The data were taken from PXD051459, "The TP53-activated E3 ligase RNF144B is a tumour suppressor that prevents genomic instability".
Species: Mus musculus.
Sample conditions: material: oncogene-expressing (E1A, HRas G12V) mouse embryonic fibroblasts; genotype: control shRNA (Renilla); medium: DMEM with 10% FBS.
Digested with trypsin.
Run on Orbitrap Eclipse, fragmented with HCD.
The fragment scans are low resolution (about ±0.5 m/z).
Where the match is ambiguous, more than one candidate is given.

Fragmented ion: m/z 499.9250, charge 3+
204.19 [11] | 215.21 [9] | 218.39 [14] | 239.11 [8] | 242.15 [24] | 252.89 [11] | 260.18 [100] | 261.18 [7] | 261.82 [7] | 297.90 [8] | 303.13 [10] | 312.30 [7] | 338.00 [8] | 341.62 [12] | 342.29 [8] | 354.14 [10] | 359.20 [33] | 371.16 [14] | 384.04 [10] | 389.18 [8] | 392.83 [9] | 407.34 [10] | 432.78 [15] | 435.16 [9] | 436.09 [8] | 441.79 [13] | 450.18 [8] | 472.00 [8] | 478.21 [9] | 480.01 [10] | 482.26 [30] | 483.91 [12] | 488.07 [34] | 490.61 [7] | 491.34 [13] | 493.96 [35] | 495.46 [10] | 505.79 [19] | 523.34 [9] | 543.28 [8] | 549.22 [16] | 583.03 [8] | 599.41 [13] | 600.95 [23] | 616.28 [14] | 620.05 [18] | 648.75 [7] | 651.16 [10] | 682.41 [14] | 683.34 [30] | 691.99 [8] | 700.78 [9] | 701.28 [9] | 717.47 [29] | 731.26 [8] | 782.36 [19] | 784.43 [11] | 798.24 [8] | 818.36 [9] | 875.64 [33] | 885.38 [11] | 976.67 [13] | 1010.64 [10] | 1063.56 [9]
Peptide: PVTHSTGSDQVELK - 99%
Elemental formula: C63H104N18O24; Monoisotopic mass: 1496.7471 Da; Matched intensity: 50%; Cleavages seen: 12 of 13; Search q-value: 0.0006; From protein: CST complex subunit STN1 (Stn1, Q8K2X3); Organism: Mus musculus; Observed mass: 1496.753 Da; Order not fixed by the main ion series: L13-K14
Fragment assignments: 218.39 is b4^2, 242.15 is y2-18, 260.18 is y2, 261.82 is b5^2, 312.30 is b6^2, 371.16 is y3-18, 384.04 is b8^2, 389.18 is y3, 435.16 is b4, 441.79 is b9^2, 488.07 is y4, 493.96 is precursor-18^3, 505.79 is b10^2, 599.41 is y5-17, 600.95 is y11^2, 616.28 is y5, 620.05 is b12^2, 651.16 is y12^2, 700.78 is y13^2, 731.26 is y6, 818.36 is y7, 875.64 is y8, 976.67 is y9, 1010.64 is b10, 1063.56 is y10